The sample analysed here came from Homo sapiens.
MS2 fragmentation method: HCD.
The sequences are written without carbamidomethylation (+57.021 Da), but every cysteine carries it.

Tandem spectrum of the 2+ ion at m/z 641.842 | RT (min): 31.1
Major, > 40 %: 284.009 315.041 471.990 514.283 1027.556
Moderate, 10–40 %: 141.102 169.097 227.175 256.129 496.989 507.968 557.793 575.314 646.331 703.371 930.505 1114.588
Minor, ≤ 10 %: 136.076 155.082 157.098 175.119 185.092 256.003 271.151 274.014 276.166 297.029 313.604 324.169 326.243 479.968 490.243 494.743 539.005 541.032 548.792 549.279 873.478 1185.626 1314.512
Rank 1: PASPGGLQGLETR
Confidence: confident, 99%
Other possibilities: -
Monoisotopic mass: 1281.6677 Da; Matched intensity: 45%; Protein match: Holliday junction recognition protein (HJURP, Q8NCD3); Location: 471-483
Peaks accounted for:
ion	m/z
a_2	141.102
internal PG	155.082
internal SP-CO	157.098
b_2	169.097
y_1	175.119
internal SP	185.092
b_3	256.129
y_2	276.166
y_10(2+)	514.283
y_11-H2O(2+)	548.792
y_11-NH3(2+)	549.279
y_11(2+)	557.793
y_5	575.314
y_6	703.371
y_8	873.478
y_9	930.505
y_10	1027.556
y_11	1114.588
y_12	1185.626